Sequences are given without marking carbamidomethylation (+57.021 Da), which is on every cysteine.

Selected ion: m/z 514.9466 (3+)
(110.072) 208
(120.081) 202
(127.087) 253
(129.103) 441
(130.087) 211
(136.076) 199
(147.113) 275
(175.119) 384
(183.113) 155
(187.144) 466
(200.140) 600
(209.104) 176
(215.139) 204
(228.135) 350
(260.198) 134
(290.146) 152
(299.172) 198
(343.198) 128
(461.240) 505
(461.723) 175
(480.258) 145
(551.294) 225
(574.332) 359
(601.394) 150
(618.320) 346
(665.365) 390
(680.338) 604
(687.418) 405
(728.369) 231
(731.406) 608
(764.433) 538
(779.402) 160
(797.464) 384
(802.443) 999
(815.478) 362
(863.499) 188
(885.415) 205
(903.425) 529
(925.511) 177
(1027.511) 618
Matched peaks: b7 (680.338), y6 (764.433), y1-H2O (129.103), y5 (665.365), y1 (147.113), b6 (551.294), y1-NH3 (130.087), imm. H (110.072), imm. F (120.081), y7 (863.499), b2 (209.104), b8 (779.402), b5 (480.258), GTIA internal (343.198)
Peptide: AHGTIAEVVDQFKK
Confidence in the match: 0.99
Also possible: nothing close
Mods: none | Chemical formula: C69H111N19O21 | Calculated monoisotopic mass: 1541.8202 Da | Error: -1.4 ppm | Backbone bonds with an ion: 7 of 13 | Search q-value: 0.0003 | Precursor neutral mass: 1541.818 Da | Order not shown by the fragments: A1-H2, G3-I5, D10-K13

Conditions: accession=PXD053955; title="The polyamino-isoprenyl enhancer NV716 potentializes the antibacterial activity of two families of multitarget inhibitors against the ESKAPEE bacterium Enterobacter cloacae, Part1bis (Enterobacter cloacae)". The biological material was derived from Enterobacter cloacae. Recorded for this sample: strain: ATCC 23355; material: cell lysate; extract: streptavidin enrichment of click-labelled proteins. Proteolysis: trypsin. MS used: Q Exactive Plus. Note that fragments of known charge are reported as if singly charged.